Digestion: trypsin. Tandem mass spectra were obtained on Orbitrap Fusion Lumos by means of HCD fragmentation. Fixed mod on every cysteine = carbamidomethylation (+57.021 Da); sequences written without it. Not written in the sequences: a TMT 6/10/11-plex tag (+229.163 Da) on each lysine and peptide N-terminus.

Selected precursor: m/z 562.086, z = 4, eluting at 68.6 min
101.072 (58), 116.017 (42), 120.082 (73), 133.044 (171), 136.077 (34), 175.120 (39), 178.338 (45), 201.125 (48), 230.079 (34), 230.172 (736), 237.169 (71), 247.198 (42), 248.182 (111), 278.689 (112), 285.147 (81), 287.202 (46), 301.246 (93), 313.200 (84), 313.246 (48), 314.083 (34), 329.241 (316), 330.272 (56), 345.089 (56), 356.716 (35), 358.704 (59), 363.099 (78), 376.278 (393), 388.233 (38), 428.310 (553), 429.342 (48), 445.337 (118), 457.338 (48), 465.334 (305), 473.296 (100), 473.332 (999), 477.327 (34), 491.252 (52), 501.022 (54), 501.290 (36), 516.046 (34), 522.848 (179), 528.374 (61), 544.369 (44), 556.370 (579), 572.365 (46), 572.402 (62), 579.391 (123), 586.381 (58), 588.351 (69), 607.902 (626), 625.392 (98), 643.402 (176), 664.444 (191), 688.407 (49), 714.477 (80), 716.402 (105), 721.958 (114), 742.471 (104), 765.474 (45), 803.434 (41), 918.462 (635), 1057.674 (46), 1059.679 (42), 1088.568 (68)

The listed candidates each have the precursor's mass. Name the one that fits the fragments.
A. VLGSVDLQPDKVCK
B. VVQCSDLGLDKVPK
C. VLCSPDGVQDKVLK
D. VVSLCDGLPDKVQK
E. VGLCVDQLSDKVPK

B: VVQCSDLGLDKVPK. Series b and y, matched ions: 3 for A, 18 for B, 2 for C, 3 for D and 7 for E.

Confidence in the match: 0.99
Fragment annotation:
y1 +K	376.278
y2 +P	473.332
y2 2+	237.169
y3 +V	572.402
y4 2+ +K	465.334
y5 2+ +D	522.848
y6 2+ +L	579.391
y7 2+ +G	607.902
y8 2+ +L	664.444
y9 2+ +D	721.958
y10 2+ +S	765.474
b1 +V	329.241
b2 +V	428.310
b3 +Q	556.370
b4 +C	716.402
b5 +S	803.434
b6 +D	918.462
b8 +LG	1088.568
a1	301.246
a3	528.374
a4	688.407
internal CSD-H2O	345.089
internal CSD	363.099
internal KV-CO	429.342
internal KV	457.338
internal DK	473.296
internal DKV	572.365
internal LDK	586.381
internal GLDK	643.402
imm Q	101.072
imm C(cam)	133.044
intact tag	230.172